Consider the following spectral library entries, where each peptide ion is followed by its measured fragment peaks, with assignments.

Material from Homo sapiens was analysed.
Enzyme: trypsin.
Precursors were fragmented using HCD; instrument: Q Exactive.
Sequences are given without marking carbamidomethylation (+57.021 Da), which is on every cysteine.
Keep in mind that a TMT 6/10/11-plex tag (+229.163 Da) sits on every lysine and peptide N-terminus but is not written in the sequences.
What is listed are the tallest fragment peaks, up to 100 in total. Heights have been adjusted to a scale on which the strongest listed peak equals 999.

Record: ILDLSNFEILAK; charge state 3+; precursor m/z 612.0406
BEGIN PEAKS
[447.312, 999] y2+
[571.365, 810] b3+
[560.397, 689] y3+
[885.524, 667] b6+
[120.081, 626] imm F
[376.275, 550] y1+
[684.449, 360] b4+
[771.481, 296] b5+
[230.170, 292] tag ion
[673.480, 250] y4+
[1161.634, 209] b8+
[753.470, 188] b5-H2O+
[343.254, 139] b1+
[867.513, 127] b6-H2O+
[1032.591, 110] b7+
[277.118, 107] internal FE
[456.337, 107] b2+
[516.800, 85]
[802.521, 79] y5+
[857.526, 76] a6+
[315.259, 76] a1+
[1004.595, 64] a7+
[377.238, 63]
[304.129, 55]
[199.181, 49]
[1133.644, 47] y8-NH3+
[434.260, 46]
[234.123, 45] internal NF-CO
[249.122, 45] internal FE-CO
[215.139, 41]
[743.487, 41] a5+
[245.092, 40]
[202.082, 40] internal SN
[884.521, 37]
[446.309, 37]
[656.456, 32] y4-NH3+
[1144.612, 30] b8-NH3+
[570.361, 30]
[559.393, 29]
[784.513, 27] y5-H2O+
[1116.613, 26]
[840.501, 25]
[507.795, 24]
[374.135, 24]
[1274.709, 23] b9+
[262.118, 23] internal NF
[542.386, 22] y3-H2O+
[357.067, 21]
[485.284, 13]
[560.442, 13]
[188.159, 13]
[332.124, 13]
[186.153, 13]
[217.097, 13]
[248.180, 13]
[183.113, 12]
[176.160, 12]
[376.250, 11]
[457.298, 10]
[375.273, 10]
[461.166, 10]
END PEAKS
Est. probability: 99%